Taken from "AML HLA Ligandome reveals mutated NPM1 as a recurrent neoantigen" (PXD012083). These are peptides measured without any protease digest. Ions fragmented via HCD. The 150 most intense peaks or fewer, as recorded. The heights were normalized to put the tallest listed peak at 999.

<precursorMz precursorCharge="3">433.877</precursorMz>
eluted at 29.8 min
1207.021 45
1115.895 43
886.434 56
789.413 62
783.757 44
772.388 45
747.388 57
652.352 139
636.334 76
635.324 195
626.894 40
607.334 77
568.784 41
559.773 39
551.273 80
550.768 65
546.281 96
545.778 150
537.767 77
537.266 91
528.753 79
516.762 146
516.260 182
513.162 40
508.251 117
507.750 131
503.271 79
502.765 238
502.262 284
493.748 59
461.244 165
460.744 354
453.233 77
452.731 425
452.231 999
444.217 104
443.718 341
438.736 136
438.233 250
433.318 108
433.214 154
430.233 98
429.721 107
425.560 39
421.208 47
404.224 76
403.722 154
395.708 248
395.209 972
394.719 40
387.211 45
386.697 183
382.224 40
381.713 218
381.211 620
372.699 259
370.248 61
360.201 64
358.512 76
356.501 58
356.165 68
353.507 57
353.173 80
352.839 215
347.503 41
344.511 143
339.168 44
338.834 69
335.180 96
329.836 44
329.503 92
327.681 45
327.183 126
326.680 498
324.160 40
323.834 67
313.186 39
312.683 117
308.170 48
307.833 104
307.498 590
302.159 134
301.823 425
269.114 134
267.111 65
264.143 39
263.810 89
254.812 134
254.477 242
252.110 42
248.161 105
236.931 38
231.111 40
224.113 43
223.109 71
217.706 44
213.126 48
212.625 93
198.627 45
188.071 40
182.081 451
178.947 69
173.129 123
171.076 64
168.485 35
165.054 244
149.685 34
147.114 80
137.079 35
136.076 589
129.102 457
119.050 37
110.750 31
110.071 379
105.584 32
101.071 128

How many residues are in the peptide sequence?
10 residues in total.

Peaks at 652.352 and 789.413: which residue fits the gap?
A gap of 137.061 fits histidine (H), residue mass 137.059.

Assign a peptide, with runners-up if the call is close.
(-17.03)-QRRVEHNQSY [high, 99%]

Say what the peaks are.
y1 (182.08); y2 (269.11); b3++ (212.63); b5 (652.35); b5++ (326.68); b6 (789.41); b6++ (395.21); b7++ (452.23); b8++ (516.26); b9++ (559.77); b5-NH3 (635.32); b6-NH3 (772.39); b6-NH3++ (386.70); b7-NH3 (886.43); b7-NH3++ (443.72); b8-NH3++ (507.75); b9-H2O++ (550.77); int. HN-CO (224.11); int. HN (252.11); int. EH (267.11); immonium Q (101.07); immonium H (110.07); immonium Y (136.08); immonium Y isotope (137.08); b3++ isotope (213.13); b5++ isotope (327.18); b5++ 2nd isotope (327.68); b6++ isotope (395.71); b7-NH3++ isotope (444.22); b7++ isotope (452.73); b7++ 2nd isotope (453.23); b8-NH3++ isotope (508.25); b8++ isotope (516.76); b9-H2O++ isotope (551.27); b5-NH3 isotope (636.33)

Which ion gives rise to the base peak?
Peak m/z 452.231 -> b7++: the first 7 residues (QRRVEHN), charge 2+.

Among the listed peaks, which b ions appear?
b3, b5, b6, b7, b8 and b9.